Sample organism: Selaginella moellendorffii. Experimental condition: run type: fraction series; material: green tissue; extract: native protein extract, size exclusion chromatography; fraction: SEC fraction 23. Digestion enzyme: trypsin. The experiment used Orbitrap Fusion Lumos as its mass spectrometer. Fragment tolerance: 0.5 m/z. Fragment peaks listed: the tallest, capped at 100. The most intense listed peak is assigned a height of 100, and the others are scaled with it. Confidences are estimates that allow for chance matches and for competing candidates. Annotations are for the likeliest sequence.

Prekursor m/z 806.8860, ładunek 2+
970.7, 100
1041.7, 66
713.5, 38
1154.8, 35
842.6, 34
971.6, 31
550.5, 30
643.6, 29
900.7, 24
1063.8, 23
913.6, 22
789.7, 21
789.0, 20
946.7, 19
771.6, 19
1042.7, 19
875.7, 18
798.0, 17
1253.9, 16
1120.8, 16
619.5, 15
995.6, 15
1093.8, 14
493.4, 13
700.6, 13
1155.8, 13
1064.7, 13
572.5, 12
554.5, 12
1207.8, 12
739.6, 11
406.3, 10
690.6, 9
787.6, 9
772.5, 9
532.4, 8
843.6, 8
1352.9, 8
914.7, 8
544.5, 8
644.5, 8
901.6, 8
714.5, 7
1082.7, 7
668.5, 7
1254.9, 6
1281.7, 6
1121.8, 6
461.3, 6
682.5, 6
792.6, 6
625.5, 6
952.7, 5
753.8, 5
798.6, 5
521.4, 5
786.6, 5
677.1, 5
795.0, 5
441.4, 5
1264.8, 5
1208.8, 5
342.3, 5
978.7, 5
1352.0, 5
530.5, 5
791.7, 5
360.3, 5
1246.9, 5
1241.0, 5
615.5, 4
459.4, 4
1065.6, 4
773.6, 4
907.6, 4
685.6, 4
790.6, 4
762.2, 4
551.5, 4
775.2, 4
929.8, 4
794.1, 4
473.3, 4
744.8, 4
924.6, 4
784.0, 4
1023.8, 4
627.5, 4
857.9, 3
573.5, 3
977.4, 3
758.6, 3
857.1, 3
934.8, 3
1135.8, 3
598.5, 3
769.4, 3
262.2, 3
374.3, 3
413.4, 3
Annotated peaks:
| m/z | ion |
|---|---|
| 342.3 | b3-H2O |
| 360.3 | b3 |
| 406.3 | y4 |
| 441.4 | b4-H2O |
| 459.4 | b4 |
| 493.4 | y5 |
| 532.4 | y6-H2O |
| 544.5 | a5 |
| 550.5 | y6 |
| 551.5 | y6+i |
| 554.5 | b5-H2O |
| 572.5 | b5 |
| 573.5 | b5+i |
| 615.5 | a6 |
| 625.5 | b6-H2O |
| 627.5 | y13²⁺ |
| 643.6 | b6 |
| 644.5 | b6+i |
| 682.5 | b7-H2O |
| 700.6 | b7 |
| 713.5 | y7 |
| 714.5 | y7+i |
| 771.6 | b8 |
| 772.5 | b8+i |
| 798.0 | precursor-H2O²⁺ |
| 842.6 | y8 |
| 843.6 | y8+i |
| 900.7 | b9 |
| 901.6 | b9+i |
| 913.6 | y9 |
| 914.7 | y9+i |
| 970.7 | y10 |
| 971.6 | y10+i |
| 1041.7 | y11 |
| 1042.7 | y11+i |
| 1063.8 | b10 |
| 1064.7 | b10+i |
| 1120.8 | b11 |
| 1121.8 | b11+i |
| 1154.8 | y12 |
| 1155.8 | y12+i |
| 1207.8 | b12 |
| 1208.8 | b12+i |
| 1246.9 | b13-H2O |
| 1253.9 | y13 |
| 1254.9 | y13+i |
| 1264.8 | b13 |
| 1352.9 | y14 |
ID: EMVVLAGAEYGSGSSR (0.99)
Modified residues: none
Elemental formula: C67H109N19O25S
Explained intensity: 70%
Cleavages seen: 12 of 15
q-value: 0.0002
Precursor neutral mass: 1611.757 Da